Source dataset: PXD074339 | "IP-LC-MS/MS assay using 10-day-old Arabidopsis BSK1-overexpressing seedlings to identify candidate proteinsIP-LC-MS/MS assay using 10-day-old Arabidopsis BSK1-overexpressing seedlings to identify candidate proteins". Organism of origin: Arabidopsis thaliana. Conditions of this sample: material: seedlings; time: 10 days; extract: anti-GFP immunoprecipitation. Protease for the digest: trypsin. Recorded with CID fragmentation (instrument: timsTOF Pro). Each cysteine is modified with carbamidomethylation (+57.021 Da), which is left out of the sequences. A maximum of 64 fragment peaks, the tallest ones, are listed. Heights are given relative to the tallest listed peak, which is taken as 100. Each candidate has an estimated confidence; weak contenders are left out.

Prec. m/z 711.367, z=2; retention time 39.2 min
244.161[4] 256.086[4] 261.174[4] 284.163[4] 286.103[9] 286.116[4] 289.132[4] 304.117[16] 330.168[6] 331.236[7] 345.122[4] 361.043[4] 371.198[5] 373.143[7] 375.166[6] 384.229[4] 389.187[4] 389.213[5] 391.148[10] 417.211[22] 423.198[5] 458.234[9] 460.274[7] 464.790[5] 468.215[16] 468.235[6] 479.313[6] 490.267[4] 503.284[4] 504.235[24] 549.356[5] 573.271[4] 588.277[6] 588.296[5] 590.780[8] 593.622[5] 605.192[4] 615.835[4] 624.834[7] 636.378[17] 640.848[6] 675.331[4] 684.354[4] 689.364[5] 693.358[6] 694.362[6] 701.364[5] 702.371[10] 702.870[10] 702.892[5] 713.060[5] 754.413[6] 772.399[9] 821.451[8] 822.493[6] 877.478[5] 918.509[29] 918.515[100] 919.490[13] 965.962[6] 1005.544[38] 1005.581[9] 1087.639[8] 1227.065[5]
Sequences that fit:
#1 SSELSPNASAFLAK: probable, 90%
Monoisotopic mass: 1420.7198 Da
Share of listed intensity explained: 31%
Backbone bonds with an ion: 6 of 13
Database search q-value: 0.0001
Fragment assignments:
244.161[4](?) 256.086[4](?) 261.174[4](?) 284.163[4](?) 286.103[9](b3-H2O) 286.116[4](?) 289.132[4](?) 304.117[16](b3) 330.168[6](internal SEL) 331.236[7](y3) 345.122[4](?) 361.043[4](?) 371.198[5](?) 373.143[7](?) 375.166[6](?) 384.229[4](?) 389.187[4](?) 389.213[5](?) 391.148[10](?) 417.211[22](?) 423.198[5](?) 458.234[9](?) 460.274[7](?) 464.790[5](?) 468.215[16](?) 468.235[6](?) 479.313[6](?) 490.267[4](?) 503.284[4](y10 2+) 504.235[24](b5) 549.356[5](?) 573.271[4](?) 588.277[6](?) 588.296[5](?) 590.780[8](?) 593.622[5](?) 605.192[4](?) 615.835[4](y12-NH3 2+) 624.834[7](?) 636.378[17](y6) 640.848[6](?) 675.331[4](?) 684.354[4](?) 689.364[5](?) 693.358[6](?) 694.362[6](?) 701.364[5](?) 702.371[10](p-H2O 2+) 702.870[10](p-NH3 2+) 702.892[5](?) 713.060[5](?) 754.413[6](?) 772.399[9](?) 821.451[8](y8) 822.493[6](?) 877.478[5](?) 918.509[29](y9) 918.515[100](?) 919.490[13](?) 965.962[6](?) 1005.544[38](y10) 1005.581[9](?) 1087.639[8](?) 1227.065[5](?)